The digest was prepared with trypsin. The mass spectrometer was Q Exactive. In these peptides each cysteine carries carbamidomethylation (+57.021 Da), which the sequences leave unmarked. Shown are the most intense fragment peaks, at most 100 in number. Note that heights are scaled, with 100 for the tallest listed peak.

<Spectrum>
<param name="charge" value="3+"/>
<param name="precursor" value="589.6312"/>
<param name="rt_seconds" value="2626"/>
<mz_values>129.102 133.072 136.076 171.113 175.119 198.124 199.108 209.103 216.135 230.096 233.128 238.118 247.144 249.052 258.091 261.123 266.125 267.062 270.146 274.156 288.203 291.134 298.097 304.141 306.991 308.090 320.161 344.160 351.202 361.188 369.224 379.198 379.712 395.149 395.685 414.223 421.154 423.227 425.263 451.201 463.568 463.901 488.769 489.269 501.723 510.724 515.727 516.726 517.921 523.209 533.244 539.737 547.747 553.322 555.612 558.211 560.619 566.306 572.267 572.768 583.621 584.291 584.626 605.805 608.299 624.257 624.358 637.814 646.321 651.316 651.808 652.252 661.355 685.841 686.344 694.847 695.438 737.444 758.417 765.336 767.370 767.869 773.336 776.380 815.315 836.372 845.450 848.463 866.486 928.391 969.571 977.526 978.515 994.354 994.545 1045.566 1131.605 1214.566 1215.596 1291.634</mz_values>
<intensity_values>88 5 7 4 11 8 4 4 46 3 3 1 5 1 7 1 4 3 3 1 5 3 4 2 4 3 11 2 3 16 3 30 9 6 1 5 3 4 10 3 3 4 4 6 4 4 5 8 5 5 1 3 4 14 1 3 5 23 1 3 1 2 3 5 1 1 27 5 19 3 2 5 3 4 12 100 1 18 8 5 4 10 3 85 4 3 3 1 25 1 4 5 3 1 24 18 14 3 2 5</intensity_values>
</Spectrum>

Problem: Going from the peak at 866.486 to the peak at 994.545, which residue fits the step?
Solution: Taking the difference yields 128.059, in agreement with glutamine (Q), residue mass 128.059.

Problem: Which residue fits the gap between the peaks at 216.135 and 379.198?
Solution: With a residue mass of 163.063, tyrosine (Y) matches the gap of 163.063.

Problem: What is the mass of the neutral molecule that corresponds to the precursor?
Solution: Using (m/z − 1.00728) × 3, the mass is 1765.872 Da.

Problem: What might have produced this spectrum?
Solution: SKYPCHQELAQHLR (99%)

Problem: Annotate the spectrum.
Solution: 694.847 = y11^2; 776.380 = y12^2; 216.135 = b2; 379.198 = b3; 624.358 = y5; 866.486 = y7; 994.545 = y8; 566.306 = y9^2; 646.321 = y10^2; 737.444 = y6; 361.188 = b3-18; 553.322 = y4; 1131.605 = y9; 175.119 = y1; 767.869 = y12-17^2; 425.263 = y3; 198.124 = b2-18; 136.076 = imm(Y); 258.091 = int PC; 395.149 = int PCH; 560.619 = y13^3; 517.921 = y12^3; 765.336 = int PCHQEL; 977.526 = y8-17; 637.814 = y10-17^2; 523.209 = int PCHQ; 515.727 = b8^2; 1291.634 = y10; 288.203 = y2; 652.252 = int PCHQE; 685.841 = y11-18^2; 767.370 = y12-18^2; 199.108 = b2-17; 488.769 = y8-18^2; 266.125 = int HQ; 298.097 = int CH; 463.901 = y11^3 M+1; 451.201 = b7^2; 351.202 = a3; 463.568 = y11^3; 558.211 = int YPCH; 773.336 = b6; 421.154 = int YPC; 233.128 = int YP-28; 369.224 = y6^2; 1214.566 = b10; 230.096 = int PC-28; 572.267 = b9^2; 261.123 = int YP